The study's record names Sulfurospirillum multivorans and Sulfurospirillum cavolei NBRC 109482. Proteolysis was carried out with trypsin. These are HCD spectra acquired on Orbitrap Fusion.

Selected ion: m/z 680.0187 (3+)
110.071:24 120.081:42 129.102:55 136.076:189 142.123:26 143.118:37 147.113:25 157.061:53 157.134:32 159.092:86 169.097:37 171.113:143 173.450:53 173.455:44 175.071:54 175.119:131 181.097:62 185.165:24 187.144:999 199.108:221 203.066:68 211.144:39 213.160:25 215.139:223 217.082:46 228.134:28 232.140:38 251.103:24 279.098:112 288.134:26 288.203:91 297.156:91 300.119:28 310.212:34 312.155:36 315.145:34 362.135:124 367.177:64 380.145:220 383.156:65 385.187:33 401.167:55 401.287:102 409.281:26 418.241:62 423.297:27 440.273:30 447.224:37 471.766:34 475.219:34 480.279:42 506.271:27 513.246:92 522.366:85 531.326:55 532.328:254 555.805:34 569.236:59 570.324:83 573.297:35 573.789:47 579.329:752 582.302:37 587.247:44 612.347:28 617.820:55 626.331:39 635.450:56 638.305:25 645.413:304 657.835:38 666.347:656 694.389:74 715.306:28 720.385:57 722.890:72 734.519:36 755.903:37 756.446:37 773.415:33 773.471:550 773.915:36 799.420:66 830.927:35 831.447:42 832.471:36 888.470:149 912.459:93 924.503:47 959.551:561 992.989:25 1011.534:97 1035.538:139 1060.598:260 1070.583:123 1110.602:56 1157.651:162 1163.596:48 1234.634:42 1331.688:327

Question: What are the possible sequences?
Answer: TIYDTLPAQFGHYLSVGR (confidence 0.99)

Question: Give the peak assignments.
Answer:
| m/z | ion |
|---|---|
| 110.071 | H immonium |
| 120.081 | F immonium |
| 136.076 | Y immonium |
| 175.119 | y1 |
| 187.144 | a2 |
| 215.139 | b2 |
| 232.140 | y2 |
| 297.156 | int. PAQ |
| 362.135 | int. YDT-H2O |
| 380.145 | int. YDT |
| 418.241 | y4 |
| 475.219 | b4-H2O |
| 531.326 | y5 |
| 573.297 | y10-H2O²⁺ |
| 573.789 | y10-NH3²⁺ |
| 582.302 | y10²⁺ |
| 617.820 | y11²⁺ |
| 638.305 | int. PAQFGH |
| 657.835 | y12-NH3²⁺ |
| 666.347 | y12²⁺ |
| 694.389 | y6 |
| 722.890 | y13²⁺ |
| 773.415 | y14²⁺ |
| 773.915 | y14²⁺ 13C |
| 830.927 | y15²⁺ |
| 831.447 | y7 |
| 888.470 | y8 |
| 912.459 | y16²⁺ |
| 1035.538 | y9 |
| 1163.596 | y10 |
| 1234.634 | y11 |
| 1331.688 | y12 |

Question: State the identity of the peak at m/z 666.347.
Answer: m/z 666.347 is due to y12²⁺, that is, the last 12 residues (PAQFGHYLSVGR), charge 2+.

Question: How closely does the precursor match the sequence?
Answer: The calculated m/z equals 680.0179; accordingly, the error equals +1.1 ppm.

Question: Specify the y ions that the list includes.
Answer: y1, y2, y4, y5, y6, y7, y8, y9, y10, y11, y12, y13, y14, y15 and y16.

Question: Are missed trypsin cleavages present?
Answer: None.